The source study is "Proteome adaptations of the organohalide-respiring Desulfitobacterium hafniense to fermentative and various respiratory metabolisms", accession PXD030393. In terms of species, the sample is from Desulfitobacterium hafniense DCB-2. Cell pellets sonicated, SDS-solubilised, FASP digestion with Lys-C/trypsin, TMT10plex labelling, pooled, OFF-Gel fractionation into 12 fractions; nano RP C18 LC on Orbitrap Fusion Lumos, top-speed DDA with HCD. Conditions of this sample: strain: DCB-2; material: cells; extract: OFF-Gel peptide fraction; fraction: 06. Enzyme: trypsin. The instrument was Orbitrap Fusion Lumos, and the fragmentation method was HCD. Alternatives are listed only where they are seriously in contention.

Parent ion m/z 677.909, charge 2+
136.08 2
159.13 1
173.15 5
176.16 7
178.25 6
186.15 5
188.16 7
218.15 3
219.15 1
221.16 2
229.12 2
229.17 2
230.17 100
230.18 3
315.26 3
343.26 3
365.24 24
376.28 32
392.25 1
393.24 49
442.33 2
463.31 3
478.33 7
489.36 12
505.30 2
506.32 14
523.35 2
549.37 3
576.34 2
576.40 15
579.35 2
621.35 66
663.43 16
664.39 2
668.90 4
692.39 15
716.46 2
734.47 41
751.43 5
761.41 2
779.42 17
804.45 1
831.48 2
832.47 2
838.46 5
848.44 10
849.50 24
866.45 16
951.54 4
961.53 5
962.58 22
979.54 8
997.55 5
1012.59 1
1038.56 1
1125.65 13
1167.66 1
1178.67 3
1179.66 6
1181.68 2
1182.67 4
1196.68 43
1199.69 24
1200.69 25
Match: [TMT6plex]-YIDASSLK[TMT6plex]
Est. probability: 0.99
Chemical formula: C56[13C]8H105N11[15N]2O18
Explained intensity: 73%
Bonds covered: 7 of 7
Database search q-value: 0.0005
Source protein: Abortive phage infection protein C-terminal domain-containing protein (Dhaf_2826, B8FXD1)
Residues: 201-208
Taxon: Desulfitobacterium hafniense
Neutral mass: 1353.803 Da
Termini: one end was not made by the enzyme
Residues whose order the peaks leave open: none
Fragment ions:
136.08 2 Imm-Y
159.13 1 none
173.15 5 none
176.16 7 none
178.25 6 none
186.15 5 none
188.16 7 none
218.15 3 none
219.15 1 none
221.16 2 none
229.12 2 ID internal
229.17 2 none
230.17 100 intact tag
230.18 3 none
315.26 3 none
343.26 3 none
365.24 24 a1
376.28 32 y1
392.25 1 none
393.24 49 b1
442.33 2 none
463.31 3 none
478.33 7 a2
489.36 12 y2
505.30 2 none
506.32 14 b2
523.35 2 none
549.37 3 none
576.34 2 none
576.40 15 y3
579.35 2 none
621.35 66 b3
663.43 16 y4
664.39 2 a4
668.90 4 parent-H2O 2+
692.39 15 b4
716.46 2 y5-H2O
734.47 41 y5
751.43 5 a5
761.41 2 b5-H2O
779.42 17 b5
804.45 1 none
831.48 2 y6-H2O
832.47 2 y6-NH3
838.46 5 a6
848.44 10 b6-H2O
849.50 24 y6
866.45 16 b6
951.54 4 a7
961.53 5 b7-H2O
962.58 22 y7
979.54 8 b7
997.55 5 none
1012.59 1 none
1038.56 1 none
1125.65 13 none
1167.66 1 none
1178.67 3 none
1179.66 6 none
1181.68 2 none
1182.67 4 none
1196.68 43 none
1199.69 24 none
1200.69 25 none